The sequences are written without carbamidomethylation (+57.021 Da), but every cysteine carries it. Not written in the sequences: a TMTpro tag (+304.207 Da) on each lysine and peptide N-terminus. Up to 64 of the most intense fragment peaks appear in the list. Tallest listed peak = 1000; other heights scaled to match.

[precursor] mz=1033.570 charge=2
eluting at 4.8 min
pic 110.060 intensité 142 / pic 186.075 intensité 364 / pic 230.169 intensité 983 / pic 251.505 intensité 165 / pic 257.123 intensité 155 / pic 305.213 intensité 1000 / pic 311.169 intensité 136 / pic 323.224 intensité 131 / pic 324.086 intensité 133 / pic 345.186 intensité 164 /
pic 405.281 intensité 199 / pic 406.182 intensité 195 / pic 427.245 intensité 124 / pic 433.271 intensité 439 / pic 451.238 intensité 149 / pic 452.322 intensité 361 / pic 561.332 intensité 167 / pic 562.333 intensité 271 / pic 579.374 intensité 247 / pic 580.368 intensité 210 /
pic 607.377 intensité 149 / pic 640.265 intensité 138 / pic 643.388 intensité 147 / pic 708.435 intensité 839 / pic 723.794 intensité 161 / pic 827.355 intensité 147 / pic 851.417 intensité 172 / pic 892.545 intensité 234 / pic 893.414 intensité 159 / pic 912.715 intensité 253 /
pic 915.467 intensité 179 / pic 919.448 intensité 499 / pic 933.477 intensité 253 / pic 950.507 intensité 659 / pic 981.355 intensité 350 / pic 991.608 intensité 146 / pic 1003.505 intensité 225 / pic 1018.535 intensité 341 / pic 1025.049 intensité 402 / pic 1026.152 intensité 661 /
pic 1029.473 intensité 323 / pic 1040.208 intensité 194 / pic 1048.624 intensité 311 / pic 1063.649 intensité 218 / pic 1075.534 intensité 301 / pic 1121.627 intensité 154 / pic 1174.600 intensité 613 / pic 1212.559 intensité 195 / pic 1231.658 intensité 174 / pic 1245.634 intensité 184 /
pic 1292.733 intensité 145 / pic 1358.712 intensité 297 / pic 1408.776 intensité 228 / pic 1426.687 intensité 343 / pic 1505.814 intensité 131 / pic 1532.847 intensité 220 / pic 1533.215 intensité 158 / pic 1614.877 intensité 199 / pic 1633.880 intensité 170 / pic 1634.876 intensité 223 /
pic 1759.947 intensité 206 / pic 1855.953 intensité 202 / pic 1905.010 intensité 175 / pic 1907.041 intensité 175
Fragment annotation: 305.21 [cleaved tag] | 405.28 [a1] | 433.27 [b1] | 580.37 [y2] | 892.55 [y5] | 919.45 [b5] | 991.61 [y6] | 1025.05 [prec-NH3²⁺] | 1048.62 [y7] | 1075.53 [b7] | 1174.60 [b8] | 1245.63 [b9] | 1358.71 [b10] | 1633.88 [y12] | 1634.88 [y12 M+1]
Ranking:
  QNENEVGVAIQEK | almost certain
Matched intensity: 30%
Backbone bonds with an ion: 8 of 12
Source protein: Aldo-keto reductase family 1 member B1 (AKR1B1, P15121)
Position in protein: 50-62
Species: Homo sapiens
Measured neutral mass: 2065.125 Da
Specificity: one end was not made by the enzyme

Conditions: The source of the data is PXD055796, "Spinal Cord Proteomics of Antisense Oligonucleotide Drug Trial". Taxonomy: Homo sapiens. The sample: run type: fraction series; material: spinal cord tissue; extract: high-pH reversed-phase peptide fraction; fraction: 54. Enzyme: trypsin. Fragmentation was carried out by HCD, with Orbitrap Astral as the instrument.